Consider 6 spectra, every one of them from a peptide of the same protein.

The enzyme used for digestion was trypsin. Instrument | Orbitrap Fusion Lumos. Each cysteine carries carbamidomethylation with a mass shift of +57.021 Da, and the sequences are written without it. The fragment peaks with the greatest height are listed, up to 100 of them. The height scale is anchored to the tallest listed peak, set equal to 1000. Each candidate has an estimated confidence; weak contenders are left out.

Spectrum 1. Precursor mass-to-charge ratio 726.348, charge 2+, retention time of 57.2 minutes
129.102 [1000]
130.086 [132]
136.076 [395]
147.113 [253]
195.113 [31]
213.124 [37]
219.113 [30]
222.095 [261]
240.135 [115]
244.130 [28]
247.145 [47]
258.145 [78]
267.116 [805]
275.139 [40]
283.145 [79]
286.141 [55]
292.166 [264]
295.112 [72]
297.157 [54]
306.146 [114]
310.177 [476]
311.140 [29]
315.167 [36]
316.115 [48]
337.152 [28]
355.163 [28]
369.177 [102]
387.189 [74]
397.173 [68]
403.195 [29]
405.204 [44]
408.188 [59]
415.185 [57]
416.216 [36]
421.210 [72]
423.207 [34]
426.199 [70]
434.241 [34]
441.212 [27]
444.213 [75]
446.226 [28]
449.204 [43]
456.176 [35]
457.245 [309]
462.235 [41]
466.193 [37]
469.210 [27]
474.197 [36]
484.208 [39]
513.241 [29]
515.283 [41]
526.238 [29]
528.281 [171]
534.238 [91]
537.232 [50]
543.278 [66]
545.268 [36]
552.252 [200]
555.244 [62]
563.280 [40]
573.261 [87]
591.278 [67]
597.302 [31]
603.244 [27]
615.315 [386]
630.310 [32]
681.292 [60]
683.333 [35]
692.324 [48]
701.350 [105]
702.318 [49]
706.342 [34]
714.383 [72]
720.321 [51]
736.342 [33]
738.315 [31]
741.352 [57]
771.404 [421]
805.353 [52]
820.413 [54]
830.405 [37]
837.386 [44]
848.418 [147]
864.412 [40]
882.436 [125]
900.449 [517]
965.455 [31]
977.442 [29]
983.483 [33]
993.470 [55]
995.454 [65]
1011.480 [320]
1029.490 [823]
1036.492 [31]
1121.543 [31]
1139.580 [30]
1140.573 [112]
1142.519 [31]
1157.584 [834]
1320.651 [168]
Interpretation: MYKEEGVSAFYK, 99%
Peaks accounted for:
  129.10 y1-H2O
  130.09 y1-NH3
  136.08 imm. Y
  147.11 y1
  219.11 int AF
  240.14 int KE-H2O
  244.13 int GVS
  258.15 int KE
  267.12 a2
  283.15 int FY-CO
  286.14 int EGV
  292.17 y2-H2O
  295.11 b2
  306.15 int SAF
  310.18 y2
  311.14 int FY
  315.17 int GVSA
  316.12 int EEG
  369.18 int KEE-H2O
  387.19 int KEE
  403.20 int YKE-H2O
  415.19 int EEGV
  421.21 int YKE
  423.21 b3
  444.21 int KEEG
  457.25 y3
  469.21 int SAFY
  528.28 y4
  534.24 b4-H2O
  552.25 b4
  597.30 y5-H2O
  615.32 y5
  681.29 b5
  714.38 y6
  738.32 b6
  771.40 y7
  837.39 b7
  882.44 y8-H2O
  900.45 y8
  977.44 b9-H2O
  995.45 b9
  1011.48 y9-H2O
  1029.49 y9
  1139.58 y10-H2O
  1142.52 b10
  1157.58 y10
  1320.65 y11

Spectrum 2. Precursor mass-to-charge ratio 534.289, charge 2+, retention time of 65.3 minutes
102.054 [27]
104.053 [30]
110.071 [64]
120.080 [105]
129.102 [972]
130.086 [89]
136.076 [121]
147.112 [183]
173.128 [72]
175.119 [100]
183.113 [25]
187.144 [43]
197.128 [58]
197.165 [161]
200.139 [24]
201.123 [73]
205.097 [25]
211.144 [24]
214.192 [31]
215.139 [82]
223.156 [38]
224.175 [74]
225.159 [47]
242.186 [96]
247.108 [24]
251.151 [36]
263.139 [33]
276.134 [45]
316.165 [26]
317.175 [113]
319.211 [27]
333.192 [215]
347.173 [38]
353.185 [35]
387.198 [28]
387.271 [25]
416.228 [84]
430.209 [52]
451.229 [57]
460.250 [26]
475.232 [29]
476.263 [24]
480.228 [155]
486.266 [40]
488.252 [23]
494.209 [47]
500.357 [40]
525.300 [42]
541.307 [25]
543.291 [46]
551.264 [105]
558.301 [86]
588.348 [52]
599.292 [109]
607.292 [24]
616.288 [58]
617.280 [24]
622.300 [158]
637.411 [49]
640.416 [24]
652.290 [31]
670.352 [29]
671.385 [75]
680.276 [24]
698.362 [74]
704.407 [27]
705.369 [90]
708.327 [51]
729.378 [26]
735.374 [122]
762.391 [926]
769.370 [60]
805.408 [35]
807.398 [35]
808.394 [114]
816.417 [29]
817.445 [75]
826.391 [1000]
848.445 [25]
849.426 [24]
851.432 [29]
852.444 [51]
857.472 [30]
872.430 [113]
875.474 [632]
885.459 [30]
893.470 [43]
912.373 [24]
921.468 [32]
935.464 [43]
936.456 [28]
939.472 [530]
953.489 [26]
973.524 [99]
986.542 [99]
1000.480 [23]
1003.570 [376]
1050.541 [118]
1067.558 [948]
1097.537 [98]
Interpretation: KLGFAAM[Oxidation]WK, 99%
Peaks accounted for:
  104.05 imm. M
  120.08 imm. F
  129.10 y1-H2O
  130.09 y1-NH3
  147.11 y1
  214.19 a2
  224.18 b2-H2O
  225.16 b2-NH3
  242.19 b2
  276.13 y4²⁺
  316.17 y2-NH3
  333.19 y2
  347.17 int GFAA
  416.23 y3-CH4SO
  480.23 y3
  551.26 y4
  558.30 y5-CH4SO
  588.35 b6
  622.30 y5
  671.39 b7-CH4SO
  705.37 y6-CH4SO
  762.39 y7-CH4SO
  769.37 y6
  826.39 y7
  875.47 y8-CH4SO
  893.47 a8
  921.47 b8
  939.47 y8
Looks chimeric with: QYLVPQAMEHSGLK, charge 3, m/z 534.28; its peaks: y5 541.31, y6 670.35, y8 872.43, y9 1000.48, y10 1097.54

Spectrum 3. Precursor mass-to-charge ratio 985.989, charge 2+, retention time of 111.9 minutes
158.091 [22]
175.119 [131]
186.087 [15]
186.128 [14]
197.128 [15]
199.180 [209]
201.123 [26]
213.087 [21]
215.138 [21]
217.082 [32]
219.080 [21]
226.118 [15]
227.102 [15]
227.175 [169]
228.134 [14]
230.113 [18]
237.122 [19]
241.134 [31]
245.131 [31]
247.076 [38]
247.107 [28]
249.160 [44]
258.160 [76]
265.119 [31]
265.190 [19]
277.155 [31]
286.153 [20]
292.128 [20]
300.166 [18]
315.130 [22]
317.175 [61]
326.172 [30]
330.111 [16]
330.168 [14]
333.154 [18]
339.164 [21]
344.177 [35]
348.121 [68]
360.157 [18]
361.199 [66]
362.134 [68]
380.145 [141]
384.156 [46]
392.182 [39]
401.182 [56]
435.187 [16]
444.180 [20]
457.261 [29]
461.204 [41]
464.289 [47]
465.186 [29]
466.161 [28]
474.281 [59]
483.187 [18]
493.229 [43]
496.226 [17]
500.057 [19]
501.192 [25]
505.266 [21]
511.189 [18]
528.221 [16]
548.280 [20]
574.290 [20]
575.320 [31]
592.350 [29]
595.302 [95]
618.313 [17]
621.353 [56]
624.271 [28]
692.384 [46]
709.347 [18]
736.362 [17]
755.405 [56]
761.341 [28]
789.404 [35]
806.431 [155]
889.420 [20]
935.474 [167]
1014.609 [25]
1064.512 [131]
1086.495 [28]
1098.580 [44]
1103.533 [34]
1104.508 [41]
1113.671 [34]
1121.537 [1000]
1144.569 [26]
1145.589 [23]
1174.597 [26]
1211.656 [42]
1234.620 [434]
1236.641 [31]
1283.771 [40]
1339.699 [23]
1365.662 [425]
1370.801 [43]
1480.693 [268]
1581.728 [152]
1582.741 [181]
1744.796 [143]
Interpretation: ILYTDMLGEENAFLWR, 99%
Peaks accounted for:
  158.09 y1-NH3
  175.12 y1
  186.09 int NA
  199.18 a2
  217.08 int TD
  219.08 int DM-CO
  227.18 b2
  237.12 int YT-CO
  245.13 int ML
  247.08 int DM
  247.11 int YT-H2O
  249.16 int LY-CO
  265.12 int YT
  277.16 int LY
  315.13 int ENA
  330.11 int TDM-H2O
  333.15 int NAF
  348.12 int TDM
  360.16 int DML
  361.20 y2
  362.13 int YTD-H2O
  380.15 int YTD
  457.26 y3-NH3
  461.20 int TDML
  474.28 y3
  493.23 int LYTD
  511.19 int YTDM
  621.35 y4
  692.38 y5
  789.40 y6-NH3
  806.43 y6
  935.47 y7
  1064.51 y8
  1103.53 y9-H2O
  1104.51 y9-NH3
  1121.54 y9
  1234.62 y10
  1365.66 y11
  1480.69 y12
  1581.73 y13
  1582.74 y13 13C
  1744.80 y14

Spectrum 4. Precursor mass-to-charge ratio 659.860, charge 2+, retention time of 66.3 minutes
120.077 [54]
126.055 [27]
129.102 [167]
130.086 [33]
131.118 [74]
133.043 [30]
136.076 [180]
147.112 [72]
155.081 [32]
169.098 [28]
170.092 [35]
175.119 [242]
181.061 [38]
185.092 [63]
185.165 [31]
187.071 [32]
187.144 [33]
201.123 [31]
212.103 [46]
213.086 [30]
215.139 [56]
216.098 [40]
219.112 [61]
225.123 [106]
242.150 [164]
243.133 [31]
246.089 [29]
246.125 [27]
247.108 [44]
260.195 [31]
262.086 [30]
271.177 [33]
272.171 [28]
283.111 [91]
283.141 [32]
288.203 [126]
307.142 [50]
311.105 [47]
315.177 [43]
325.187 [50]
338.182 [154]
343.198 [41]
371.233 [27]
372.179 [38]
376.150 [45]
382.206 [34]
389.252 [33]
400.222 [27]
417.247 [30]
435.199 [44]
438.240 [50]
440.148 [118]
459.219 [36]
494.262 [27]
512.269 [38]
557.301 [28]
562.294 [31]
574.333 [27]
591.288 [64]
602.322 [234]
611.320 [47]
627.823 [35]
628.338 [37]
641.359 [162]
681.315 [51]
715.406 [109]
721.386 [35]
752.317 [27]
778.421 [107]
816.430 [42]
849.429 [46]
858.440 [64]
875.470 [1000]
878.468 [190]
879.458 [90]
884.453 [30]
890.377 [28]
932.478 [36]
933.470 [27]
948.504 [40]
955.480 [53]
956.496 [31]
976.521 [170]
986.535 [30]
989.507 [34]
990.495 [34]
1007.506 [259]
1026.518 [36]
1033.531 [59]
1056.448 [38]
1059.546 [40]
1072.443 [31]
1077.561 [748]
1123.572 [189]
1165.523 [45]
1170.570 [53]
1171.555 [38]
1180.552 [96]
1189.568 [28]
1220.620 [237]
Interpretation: IQTTPGFANTLR, 99%
Peaks accounted for:
  175.12 y1
  225.12 b2-NH3
  242.15 b2
  271.18 y2-NH3
  288.20 y2
  325.19 b3-H2O
  343.20 b3
  389.25 y3
  400.22 int ANTL
  438.24 y8²⁺
  557.30 y5-NH3
  574.33 y5
  778.42 y7
  816.43 b8
  858.44 y8-NH3
  875.47 y8
  976.52 y9
  1077.56 y10

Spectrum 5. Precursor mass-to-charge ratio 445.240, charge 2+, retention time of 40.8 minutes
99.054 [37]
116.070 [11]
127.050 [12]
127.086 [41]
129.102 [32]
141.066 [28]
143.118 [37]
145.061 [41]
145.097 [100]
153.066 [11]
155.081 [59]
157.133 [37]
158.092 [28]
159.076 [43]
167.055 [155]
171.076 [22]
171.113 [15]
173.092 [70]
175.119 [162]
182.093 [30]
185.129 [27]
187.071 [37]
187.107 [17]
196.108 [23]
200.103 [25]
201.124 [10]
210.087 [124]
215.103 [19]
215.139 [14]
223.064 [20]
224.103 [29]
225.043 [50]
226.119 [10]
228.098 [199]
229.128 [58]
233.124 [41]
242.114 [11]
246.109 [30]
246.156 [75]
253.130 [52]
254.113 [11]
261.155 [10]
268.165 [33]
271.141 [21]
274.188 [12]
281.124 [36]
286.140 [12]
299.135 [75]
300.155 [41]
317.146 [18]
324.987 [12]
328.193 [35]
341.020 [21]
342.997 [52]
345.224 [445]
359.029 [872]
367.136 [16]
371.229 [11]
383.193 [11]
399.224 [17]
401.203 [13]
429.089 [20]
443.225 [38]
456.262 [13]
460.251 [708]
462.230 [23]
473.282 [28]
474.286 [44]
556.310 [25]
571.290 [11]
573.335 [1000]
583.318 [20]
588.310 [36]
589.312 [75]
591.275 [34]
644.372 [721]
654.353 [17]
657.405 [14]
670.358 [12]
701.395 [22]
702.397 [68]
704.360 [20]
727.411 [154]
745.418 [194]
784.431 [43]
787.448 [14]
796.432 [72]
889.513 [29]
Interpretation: GSTALDVAR, 99%
Peaks accounted for:
  127.05 b2-H2O
  143.12 int VA-CO
  145.06 b2
  145.10 int TA-CO
  155.08 int TA-H2O
  157.13 int AL-CO
  158.09 y1-NH3
  171.11 int VA
  173.09 int TA
  175.12 y1
  185.13 int AL
  187.11 int DV-CO
  215.10 int DV
  228.10 b3-H2O
  229.13 y2-NH3
  246.11 b3
  246.16 y2
  286.14 int DVA
  299.14 b4-H2O
  317.15 b4
  345.22 y3
  399.22 int ALDV
  401.20 int TALD
  443.23 y4-NH3
  460.25 y4
  556.31 y5-NH3
  573.34 y5
  644.37 y6
  727.41 y7-H2O
  745.42 y7
Looks chimeric with: GELDQAVR, charge 2, m/z 444.23; its peaks: b2 187.07, y2 274.19, b3 300.16, y4 473.28, y5 588.31, y6 701.40

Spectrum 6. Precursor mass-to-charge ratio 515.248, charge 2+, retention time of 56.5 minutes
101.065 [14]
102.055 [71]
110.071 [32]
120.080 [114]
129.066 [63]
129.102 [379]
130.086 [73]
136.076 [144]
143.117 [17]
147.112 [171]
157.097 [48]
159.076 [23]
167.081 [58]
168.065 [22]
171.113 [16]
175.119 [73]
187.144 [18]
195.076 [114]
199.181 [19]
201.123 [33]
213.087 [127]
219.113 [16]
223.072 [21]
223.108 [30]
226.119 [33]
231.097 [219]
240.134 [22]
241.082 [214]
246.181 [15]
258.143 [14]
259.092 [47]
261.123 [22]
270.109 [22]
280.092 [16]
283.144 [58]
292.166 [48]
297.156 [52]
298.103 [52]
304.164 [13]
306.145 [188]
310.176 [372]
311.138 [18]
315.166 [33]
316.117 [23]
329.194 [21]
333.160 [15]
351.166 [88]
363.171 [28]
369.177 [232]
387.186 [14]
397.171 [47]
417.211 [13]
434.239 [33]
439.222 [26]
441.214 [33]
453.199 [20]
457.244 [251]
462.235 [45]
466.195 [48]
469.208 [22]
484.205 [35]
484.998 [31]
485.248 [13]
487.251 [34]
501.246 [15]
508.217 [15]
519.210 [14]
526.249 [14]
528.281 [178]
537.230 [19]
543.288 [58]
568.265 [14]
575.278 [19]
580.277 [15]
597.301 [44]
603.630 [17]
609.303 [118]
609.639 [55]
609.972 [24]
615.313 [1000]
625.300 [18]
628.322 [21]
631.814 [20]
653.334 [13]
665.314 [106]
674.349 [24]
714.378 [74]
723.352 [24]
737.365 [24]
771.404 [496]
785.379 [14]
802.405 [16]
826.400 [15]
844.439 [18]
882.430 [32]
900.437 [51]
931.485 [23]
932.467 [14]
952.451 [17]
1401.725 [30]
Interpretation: EEGVSAFYK, 99%
Peaks accounted for:
  102.06 a1
  120.08 imm. F
  129.10 y1-H2O
  130.09 y1-NH3
  136.08 imm. Y
  147.11 y1
  157.10 int GV
  159.08 int SA
  219.11 int AF
  231.10 a2
  240.13 int VSA-H2O
  241.08 b2-H2O
  258.14 int VSA
  259.09 b2
  283.14 int FY-CO
  292.17 y2-H2O
  298.10 b3-H2O
  306.15 int SAF
  310.18 y2
  311.14 int FY
  315.17 int GVSA
  316.12 b3
  397.17 b4-H2O
  457.24 y3
  469.21 int SAFY
  484.21 b5-H2O
  528.28 y4
  597.30 y5-H2O
  615.31 y5
  714.38 y6
  771.40 y7
  882.43 y8-H2O
  900.44 y8

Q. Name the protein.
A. Phosphate carrier protein, mitochondrial (g.14642, A0A1B6FKJ6, Cuerna arida).

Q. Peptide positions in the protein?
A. ILYTDMLGEENAFLWR (138-153), IQTTPGFANTLR (182-193), MYKEEGVSAFYK (199-210), EEGVSAFYK (202-210), GSTALDVAR (288-296), KLGFAAMWK (297-305).

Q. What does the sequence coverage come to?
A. 58 of 355 residues covered (16%).